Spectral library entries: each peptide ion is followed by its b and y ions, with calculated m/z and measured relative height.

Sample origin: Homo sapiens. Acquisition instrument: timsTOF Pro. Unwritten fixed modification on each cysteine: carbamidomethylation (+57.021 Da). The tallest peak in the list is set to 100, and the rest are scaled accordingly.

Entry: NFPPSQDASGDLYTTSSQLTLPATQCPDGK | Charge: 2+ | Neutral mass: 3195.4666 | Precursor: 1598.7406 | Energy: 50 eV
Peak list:
m=416.214 h=46.6 <y4>; m=576.245 h=27.9 <y5>; m=704.303 h=30.4 <y6>; m=786.342 h=43.6 <b7>; m=805.351 h=100.0 <y7>
m=973.441 h=36.3 <y9>; m=1086.525 h=27.9 <y10>
$$$$

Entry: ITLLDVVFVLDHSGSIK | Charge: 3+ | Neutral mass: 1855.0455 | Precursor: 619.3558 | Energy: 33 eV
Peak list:
m=215.139 h=100.0 <b2>; m=260.197 h=40.1 <y2>; m=491.282 h=52.0 <y5>; m=551.798 h=65.0 <y10++>; m=556.334 h=5.1 <b5>
m=628.341 h=66.1 <y6>; m=650.867 h=67.8 <y12++>; m=655.403 h=57.1 <b6>; m=683.392 h=36.7 <b12++>; m=708.380 h=48.6 <y13++>
m=743.368 h=18.6 <y7>; m=764.922 h=74.6 <y14++>; m=821.464 h=52.0 <y15++>; m=856.452 h=40.1 <y8>; m=871.988 h=23.2 <y16++>
m=955.521 h=36.7 <y9>; m=1102.589 h=29.9 <y10>; m=1201.658 h=35.6 <y11>; m=1300.726 h=10.2 <y12>
$$$$

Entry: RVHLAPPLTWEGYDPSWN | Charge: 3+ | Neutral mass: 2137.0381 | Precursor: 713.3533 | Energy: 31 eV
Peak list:
m=319.140 h=44.5 <y2>; m=393.236 h=28.7 <b3>; m=442.777 h=58.3 <b8++>; m=503.225 h=25.5 <y4>; m=506.320 h=34.4 <b4>
m=577.357 h=100.0 <b5>; m=618.252 h=32.0 <y5>; m=650.862 h=30.8 <b11++>; m=679.372 h=54.6 <b12++>; m=771.462 h=25.9 <b7>
m=818.418 h=40.5 <b14++>; m=866.944 h=42.5 <b15++>; m=884.547 h=40.9 <b8>; m=910.460 h=33.2 <b16++>; m=985.594 h=26.3 <b9>
m=1171.673 h=4.0 <b10>; m=1300.716 h=11.7 <b11>; m=1357.738 h=29.6 <b12>; m=1520.801 h=13.8 <b13>
$$$$